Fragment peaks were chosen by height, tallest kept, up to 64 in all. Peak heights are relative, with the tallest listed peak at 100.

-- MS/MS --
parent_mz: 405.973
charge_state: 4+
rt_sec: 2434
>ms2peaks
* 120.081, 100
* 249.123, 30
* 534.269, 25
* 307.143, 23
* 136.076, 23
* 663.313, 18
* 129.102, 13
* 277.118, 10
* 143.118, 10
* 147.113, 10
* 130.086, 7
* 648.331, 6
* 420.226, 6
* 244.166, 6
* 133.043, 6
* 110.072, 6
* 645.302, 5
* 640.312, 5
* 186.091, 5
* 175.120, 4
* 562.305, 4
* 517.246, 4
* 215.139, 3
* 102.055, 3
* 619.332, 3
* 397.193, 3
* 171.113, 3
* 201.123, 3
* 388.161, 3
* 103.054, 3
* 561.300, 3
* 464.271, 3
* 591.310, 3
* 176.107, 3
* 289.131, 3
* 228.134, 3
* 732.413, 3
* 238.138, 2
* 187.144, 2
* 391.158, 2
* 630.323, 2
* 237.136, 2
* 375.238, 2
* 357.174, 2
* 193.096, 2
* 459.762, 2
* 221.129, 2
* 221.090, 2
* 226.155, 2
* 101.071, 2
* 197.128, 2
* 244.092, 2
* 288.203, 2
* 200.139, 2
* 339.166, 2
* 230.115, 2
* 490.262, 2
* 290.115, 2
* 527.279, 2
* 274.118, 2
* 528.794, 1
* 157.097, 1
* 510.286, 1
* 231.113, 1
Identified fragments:
147.113	y1 +K
244.166	y2 +P
619.332	y5 +HTH
732.413	y6 +I
459.762	y8^2+ +SV
510.286	y9^2+ +T
215.139	b2 +IT
129.102	y1-18
130.086	y1-17
226.155	y2-18
197.128	b2-18
561.300	b11-18^2+
187.144	a2
101.071	immonium Q
110.072	immonium H
Proposed sequence: ITTQASTSVIHTHPK
Est. probability: 0.90
Lower-ranked matches: none
Chemical formula: C70H117N21O23; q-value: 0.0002; Protein's organism: Mus musculus; Neutral mass: 1619.863 Da; Stretches of unproven order: I1-T2, T3-S6, S8-V9, H11-H13

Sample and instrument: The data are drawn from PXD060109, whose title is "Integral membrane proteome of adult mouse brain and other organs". Sample: Mus musculus. Recorded for this sample: genotype: wild type; material: intestine; extract: integral membrane fraction (carbonate-extracted); time: adult. Digestion: trypsin.